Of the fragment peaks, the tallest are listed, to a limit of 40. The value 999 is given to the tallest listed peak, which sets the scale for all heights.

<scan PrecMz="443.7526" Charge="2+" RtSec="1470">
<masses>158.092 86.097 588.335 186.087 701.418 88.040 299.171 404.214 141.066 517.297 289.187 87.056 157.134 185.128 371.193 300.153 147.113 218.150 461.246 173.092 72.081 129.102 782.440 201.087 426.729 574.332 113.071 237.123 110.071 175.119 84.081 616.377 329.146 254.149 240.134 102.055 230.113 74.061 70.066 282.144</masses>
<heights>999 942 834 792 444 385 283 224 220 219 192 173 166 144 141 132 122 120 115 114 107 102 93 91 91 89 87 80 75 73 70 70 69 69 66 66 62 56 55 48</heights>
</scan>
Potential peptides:
  NAIAIDAAK (99%)
Elemental formula: C38H67N11O13 | Calculated mass: 885.4920 Da | Error: -1.5 ppm | Backbone bonds with an ion: 7 of 8 | Organism: Paracoccus denitrificans | Measured neutral mass: 885.491 Da | Stretches of unproven order: N1-A2
Assigned peaks:
* 84.081 = imm. K-NH3
* 86.097 = imm. L/I
* 87.056 = a1
* 88.040 = imm. D
* 129.102 = y1-H2O
* 147.113 = y1
* 157.134 = internal-AI-CO
* 158.092 = a2
* 185.128 = internal-AI
* 186.087 = b2
* 218.150 = y2
* 282.144 = b3-NH3
* 289.187 = y3
* 299.171 = b3
* 300.153 = internal-AID
* 371.193 = internal-AIDA
* 404.214 = y4
* 517.297 = y5
* 588.335 = y6
* 701.418 = y7

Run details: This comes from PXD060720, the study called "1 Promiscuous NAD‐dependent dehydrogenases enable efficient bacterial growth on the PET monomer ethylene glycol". The sample derives from Paracoccus denitrificans SD1. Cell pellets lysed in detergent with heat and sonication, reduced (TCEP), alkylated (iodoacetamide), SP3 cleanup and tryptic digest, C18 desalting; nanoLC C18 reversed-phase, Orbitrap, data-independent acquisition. Sample details: material: cells. Protease for the digest: trypsin. Spectra were acquired by HCD fragmentation; the instrument was Orbitrap Exploris 480.